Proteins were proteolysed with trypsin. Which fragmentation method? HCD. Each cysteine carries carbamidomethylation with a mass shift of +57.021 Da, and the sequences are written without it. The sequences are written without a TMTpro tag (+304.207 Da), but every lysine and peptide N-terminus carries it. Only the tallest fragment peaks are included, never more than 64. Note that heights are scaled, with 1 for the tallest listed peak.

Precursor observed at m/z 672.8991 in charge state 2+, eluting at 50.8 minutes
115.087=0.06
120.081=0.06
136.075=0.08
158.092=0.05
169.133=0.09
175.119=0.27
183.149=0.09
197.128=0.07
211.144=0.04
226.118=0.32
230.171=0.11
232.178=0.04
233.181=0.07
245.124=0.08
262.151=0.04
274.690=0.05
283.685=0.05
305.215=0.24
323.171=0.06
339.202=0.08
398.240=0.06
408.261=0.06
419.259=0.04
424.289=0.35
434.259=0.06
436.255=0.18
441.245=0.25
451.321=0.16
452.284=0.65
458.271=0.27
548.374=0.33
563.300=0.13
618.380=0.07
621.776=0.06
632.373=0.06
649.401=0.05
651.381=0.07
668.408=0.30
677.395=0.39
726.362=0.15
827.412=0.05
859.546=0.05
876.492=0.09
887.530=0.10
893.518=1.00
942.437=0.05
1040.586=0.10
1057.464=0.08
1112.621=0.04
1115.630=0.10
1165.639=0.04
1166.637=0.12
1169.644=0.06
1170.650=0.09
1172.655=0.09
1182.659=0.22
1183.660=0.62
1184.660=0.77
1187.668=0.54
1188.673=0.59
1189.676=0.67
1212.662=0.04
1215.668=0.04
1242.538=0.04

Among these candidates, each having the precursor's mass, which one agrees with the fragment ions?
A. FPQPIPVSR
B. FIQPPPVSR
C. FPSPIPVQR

Candidate A, FPQPIPVSR. Compare the matched b and y ions: 8 for A, 6 for B and 3 for C.

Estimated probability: 99%
Marked peaks:
  120.08 imm(F)
  158.09 y1-NH3
  175.12 y1
  245.12 y2-NH3
  262.15 y2
  305.22 tag ion
  323.17 int. PQP
  339.20 int. QPI
  424.29 a1
  436.26 int. PQPI
  441.25 y4-NH3
  452.28 b1
  458.27 y4
  632.37 int. PQPIPV
  649.40 a3
  651.38 y6-NH3
  668.41 y6
  677.40 b3
  876.49 y8-NH3
  887.53 b5
  893.52 y8